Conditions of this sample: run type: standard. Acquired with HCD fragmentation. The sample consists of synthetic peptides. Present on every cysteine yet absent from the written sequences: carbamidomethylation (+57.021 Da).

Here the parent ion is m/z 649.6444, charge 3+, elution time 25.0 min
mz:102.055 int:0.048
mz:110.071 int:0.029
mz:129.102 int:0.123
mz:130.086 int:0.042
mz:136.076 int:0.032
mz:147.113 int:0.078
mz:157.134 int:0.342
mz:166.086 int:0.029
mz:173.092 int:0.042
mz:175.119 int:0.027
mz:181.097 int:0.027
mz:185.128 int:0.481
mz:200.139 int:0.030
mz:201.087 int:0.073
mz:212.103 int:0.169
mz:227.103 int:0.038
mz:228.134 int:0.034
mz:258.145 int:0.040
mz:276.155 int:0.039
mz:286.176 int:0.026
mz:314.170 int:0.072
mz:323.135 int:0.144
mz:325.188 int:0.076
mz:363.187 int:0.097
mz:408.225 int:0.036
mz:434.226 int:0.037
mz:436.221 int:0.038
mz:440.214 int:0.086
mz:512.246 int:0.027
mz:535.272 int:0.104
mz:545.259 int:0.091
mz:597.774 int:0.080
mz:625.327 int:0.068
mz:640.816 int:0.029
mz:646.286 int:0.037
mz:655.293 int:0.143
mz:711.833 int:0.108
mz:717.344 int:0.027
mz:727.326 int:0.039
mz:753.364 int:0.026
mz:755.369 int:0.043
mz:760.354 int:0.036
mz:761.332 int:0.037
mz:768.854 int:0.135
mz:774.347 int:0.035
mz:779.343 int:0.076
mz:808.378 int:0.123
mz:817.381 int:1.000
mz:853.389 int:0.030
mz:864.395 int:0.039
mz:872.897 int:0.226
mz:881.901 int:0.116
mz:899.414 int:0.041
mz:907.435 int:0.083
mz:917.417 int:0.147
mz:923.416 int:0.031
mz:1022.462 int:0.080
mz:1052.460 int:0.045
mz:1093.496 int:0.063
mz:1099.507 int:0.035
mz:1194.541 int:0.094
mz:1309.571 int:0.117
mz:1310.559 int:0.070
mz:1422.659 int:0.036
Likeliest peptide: IAEPNLDTADKEDTASEK (prob. 0.99)
Theoretical neutral mass: 1945.9116 Da; Explained intensity: 83%; Cleavages seen: 16 of 17; Neutral mass: 1945.911 Da; Stretches of unproven order: E12-D13
Identified fragments:
ion	m/z
y15²⁺	817.38
b2	185.13
a2	157.13
y16-H2O²⁺	872.90
internal PN	212.10
y17²⁺	917.42
y12²⁺	655.29
y14²⁺	768.85
y15-H2O²⁺	808.38
y1-H2O	129.10
y12	1309.57
y16²⁺	881.90
y13²⁺	711.83
y5	535.27
y3	363.19
y11	1194.54
y15³⁺	545.26
internal PNLD	440.21
y8	907.44
y9	1022.46
y11²⁺	597.77
y1	147.11
internal PNL	325.19
y7	779.34
internal AE	201.09
b3	314.17
y10	1093.50
immonium E	102.06
y3-H2O²⁺	173.09
y1-NH3	130.09
y2-H2O	258.15
y2	276.16
internal EP	227.10
y12-H2O²⁺	646.29
y7-H2O	761.33
y4	434.23
y13	1422.66
internal NL	228.13
internal NL-CO	200.14
a3	286.18